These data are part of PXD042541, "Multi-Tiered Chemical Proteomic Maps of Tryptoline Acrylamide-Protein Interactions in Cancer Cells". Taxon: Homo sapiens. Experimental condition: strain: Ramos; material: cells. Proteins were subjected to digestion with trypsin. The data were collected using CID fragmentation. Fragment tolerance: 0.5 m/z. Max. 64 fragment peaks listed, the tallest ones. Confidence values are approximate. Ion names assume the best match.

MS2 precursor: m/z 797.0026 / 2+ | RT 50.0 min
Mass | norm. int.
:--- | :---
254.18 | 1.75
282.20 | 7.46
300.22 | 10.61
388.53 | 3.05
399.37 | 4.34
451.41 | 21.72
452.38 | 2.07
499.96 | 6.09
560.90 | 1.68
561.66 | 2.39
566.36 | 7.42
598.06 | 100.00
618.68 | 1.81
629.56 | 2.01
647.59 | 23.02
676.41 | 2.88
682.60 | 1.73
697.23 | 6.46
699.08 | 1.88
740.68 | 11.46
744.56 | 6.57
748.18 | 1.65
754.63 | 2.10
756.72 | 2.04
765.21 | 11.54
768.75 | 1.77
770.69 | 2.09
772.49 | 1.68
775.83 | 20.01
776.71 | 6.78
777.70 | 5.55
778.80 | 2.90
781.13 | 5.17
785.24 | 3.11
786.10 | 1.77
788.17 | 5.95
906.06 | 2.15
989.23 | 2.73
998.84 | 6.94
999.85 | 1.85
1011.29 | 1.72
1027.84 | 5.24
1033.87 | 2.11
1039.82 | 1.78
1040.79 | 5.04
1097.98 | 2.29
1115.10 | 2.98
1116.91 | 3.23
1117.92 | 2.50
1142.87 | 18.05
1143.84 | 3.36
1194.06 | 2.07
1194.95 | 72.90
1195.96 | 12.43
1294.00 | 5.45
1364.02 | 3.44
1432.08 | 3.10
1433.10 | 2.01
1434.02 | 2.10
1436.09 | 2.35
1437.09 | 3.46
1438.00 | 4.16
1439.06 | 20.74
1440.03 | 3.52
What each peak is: 451.41 (y1+) | 566.36 (y2+) | 998.84 (y3+) | 1097.98 (y4+) | 1194.95 (y5+) | 598.06 (y5++) | 1294.00 (y6+) | 647.59 (y6++) | 697.23 (y7++) | 740.68 (y8++) | 300.22 (b3+) | 399.37 (b4+) | 1027.84 (b7+) | 1142.87 (b8+) | 282.20 (b3-H2O+) | 788.17 (p-H2O++) | 452.38 (y1+ 13C) | 1143.84 (b8+ 13C) | 1195.96 (y5+ 13C)
Putative IDs: {"[Acetyl]-ASVVPVK[TMTpro]DK[TMTpro]": "99%"}
Mods: acetylation on the N-terminus, a TMTpro tag on K7 and a TMTpro tag on K9
Formula: C60[13C]14H127N13[15N]4O20
Calculated monoisotopic mass: 1591.9794 Da
Mass error: +7.0 ppm
Cleavages seen: 8 of 8
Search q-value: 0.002
From protein: Isoform 2 of ATP synthase F(0) complex subunit f, mitochondrial (ATP5MF, P56134-2)
Position in protein: 2-10
Species: Homo sapiens
Measured neutral mass: 1591.991 Da